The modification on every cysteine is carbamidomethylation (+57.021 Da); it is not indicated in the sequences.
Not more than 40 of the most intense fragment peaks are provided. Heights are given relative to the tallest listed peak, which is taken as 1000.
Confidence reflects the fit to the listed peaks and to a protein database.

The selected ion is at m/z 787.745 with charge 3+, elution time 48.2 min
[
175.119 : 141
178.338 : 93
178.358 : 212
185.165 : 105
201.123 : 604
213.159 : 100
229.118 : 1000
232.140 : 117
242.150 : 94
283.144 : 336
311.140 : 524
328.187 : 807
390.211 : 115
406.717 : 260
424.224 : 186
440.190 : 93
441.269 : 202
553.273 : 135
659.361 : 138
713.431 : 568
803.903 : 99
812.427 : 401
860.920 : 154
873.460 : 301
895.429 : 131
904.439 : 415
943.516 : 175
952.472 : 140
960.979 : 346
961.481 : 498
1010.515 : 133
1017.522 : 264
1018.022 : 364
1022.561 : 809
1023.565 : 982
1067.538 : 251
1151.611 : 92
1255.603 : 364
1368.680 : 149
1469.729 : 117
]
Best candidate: DLVILSGGHTIGMGHCPLLTNR
Reliability: 99%
Modified residues: only the fixed ones; Chemical formula: C101H169N31O30S2; Backbone bonds with an ion: 15 of 21; Neutral mass: 2360.213 Da; Stretches of unproven order: D1-L2, G12-M13, P17-L19, T20-N21
Interpreted peaks: y1 at 175.12 | y3 at 390.21 | y6 at 713.43 | y7 at 873.46 | y8 at 1010.52 | y9 at 1067.54 | y11 at 1255.60 | y12 at 1368.68 | y13 at 1469.73 | y14^2+ at 803.90 | y16^2+ at 860.92 | y17^2+ at 904.44 | y18^2+ at 960.98 | y19^2+ at 1017.52 | b2 at 229.12 | b3 at 328.19 | b4 at 441.27 | y17-H2O^2+ at 895.43 | y18-NH3^2+ at 952.47 | a2 at 201.12 | LV-CO internal at 185.17 | LV internal at 213.16 | y18^2+ isotope at 961.48 | y19^2+ isotope at 1018.02

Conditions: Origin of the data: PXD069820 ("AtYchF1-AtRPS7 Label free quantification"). Origin (species): Arabidopsis thaliana. The sample: material: whole seedlings; time: 11 days old. The proteins underwent trypsin digestion. Note that the data were acquired on Orbitrap Fusion Lumos with HCD fragmentation.